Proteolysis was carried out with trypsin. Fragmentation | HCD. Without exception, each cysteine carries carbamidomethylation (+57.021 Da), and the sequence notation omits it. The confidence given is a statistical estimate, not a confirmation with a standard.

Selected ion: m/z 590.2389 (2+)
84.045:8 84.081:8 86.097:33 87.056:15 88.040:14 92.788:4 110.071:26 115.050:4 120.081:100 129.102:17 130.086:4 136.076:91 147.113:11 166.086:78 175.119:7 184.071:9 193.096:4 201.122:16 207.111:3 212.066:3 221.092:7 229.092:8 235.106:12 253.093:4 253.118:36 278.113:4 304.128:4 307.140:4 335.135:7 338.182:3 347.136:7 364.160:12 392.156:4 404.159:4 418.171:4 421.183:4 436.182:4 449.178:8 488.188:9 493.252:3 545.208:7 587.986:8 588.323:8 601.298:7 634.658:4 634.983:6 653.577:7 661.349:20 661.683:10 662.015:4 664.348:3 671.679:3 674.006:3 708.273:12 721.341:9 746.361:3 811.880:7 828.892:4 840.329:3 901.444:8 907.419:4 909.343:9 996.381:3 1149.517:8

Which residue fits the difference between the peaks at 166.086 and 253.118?
Peak-to-peak difference 87.032; matches serine (S), residue mass 87.032.

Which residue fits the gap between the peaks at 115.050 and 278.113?
The separation is 163.063, consistent with tyrosine (Y) at residue mass 163.063.

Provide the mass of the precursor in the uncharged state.
1178.463 Da, the result of (m/z minus 1.00728) times 2.

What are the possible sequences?
GGYGGGGGYGGSSF
Certainty: 99%

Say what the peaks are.
87.056 a2+ | 115.050 b2+ | 120.081 immonium F | 136.076 immonium Y | 166.086 y1+ | 193.096 GY-CO internal | 221.092 GY internal | 229.092 GGGG internal | 235.106 y2-H2O+ | 253.118 y2+ | 278.113 b3+ | 307.140 a4+ | 335.135 b4+ | 364.160 a5+ | 392.156 b5+ | 421.183 a6+ | 436.182 y5-H2O+ | 449.178 b6+ | 488.188 b7-H2O+ | 545.208 b8-H2O+ | 708.273 b9-H2O+ | 840.329 b11+ | 909.343 b12-H2O+ | 996.381 b13-H2O+